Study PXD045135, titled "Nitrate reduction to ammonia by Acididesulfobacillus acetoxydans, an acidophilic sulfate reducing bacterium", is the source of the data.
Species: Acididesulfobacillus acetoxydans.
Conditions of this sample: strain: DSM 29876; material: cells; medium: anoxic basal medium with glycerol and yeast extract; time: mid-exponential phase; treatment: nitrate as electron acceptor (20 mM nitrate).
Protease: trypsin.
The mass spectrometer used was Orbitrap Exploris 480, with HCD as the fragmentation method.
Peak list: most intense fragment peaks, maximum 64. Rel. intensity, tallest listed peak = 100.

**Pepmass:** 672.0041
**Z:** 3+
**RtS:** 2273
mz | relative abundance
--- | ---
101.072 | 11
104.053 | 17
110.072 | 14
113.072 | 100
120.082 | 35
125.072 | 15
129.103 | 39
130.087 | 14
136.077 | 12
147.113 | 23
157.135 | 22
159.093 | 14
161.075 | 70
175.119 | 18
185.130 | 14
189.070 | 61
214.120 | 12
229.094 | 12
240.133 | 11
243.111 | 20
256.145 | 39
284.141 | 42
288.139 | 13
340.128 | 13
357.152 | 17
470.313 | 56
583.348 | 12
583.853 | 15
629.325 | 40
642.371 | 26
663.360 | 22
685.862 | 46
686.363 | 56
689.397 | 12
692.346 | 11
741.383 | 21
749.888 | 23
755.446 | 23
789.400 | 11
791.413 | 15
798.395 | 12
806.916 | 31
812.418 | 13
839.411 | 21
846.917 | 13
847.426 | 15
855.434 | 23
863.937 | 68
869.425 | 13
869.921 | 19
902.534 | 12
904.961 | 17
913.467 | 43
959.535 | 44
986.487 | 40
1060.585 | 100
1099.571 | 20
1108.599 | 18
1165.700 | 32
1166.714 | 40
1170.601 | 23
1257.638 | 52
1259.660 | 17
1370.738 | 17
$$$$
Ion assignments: y1+ +K at 147.113, y5+ at 692.346, y6+ +F at 839.411, y7+ +F at 986.487, y8+ +L at 1099.571, y9+ +A at 1170.601, y10+ +S at 1257.638, y10++ at 629.325, y11+ +L at 1370.738, y11++ at 685.862, y12++ +Q at 749.888, y13++ +N at 806.916, y14++ +N at 863.937, y15++ +V at 913.467, b2+ +GM at 189.070, b3+ +V at 288.139, b15++ at 869.921, y1-H2O+ at 129.103, y1-NH3+ at 130.087, y12-NH3++ at 741.383, y13-NH3++ at 798.395, y14-NH3++ at 855.434, y15-NH3++ at 904.961, a2+ at 161.075, int(AL-CO) at 157.135, int(AL) at 185.130, int(VN) at 214.120, int(NN) at 229.094, int(NQ) at 243.111, int(NNQ) at 357.152, immonium Q at 101.072, immonium M at 104.053, immonium F at 120.082, y11++ isotope at 686.363
Putative peptide: GMVNNQLSALFFREMEK (0.99)
Modified residues: none
Calculated monoisotopic mass: 2012.9812 Da
Precursor error: +4.6 ppm
Cleavages seen: 13 of 16
Protein: Phosphoribosylaminoimidazole-succinocarboxamide synthase (purC, A0A8S0W7N9)
Measured neutral mass: 2012.990 Da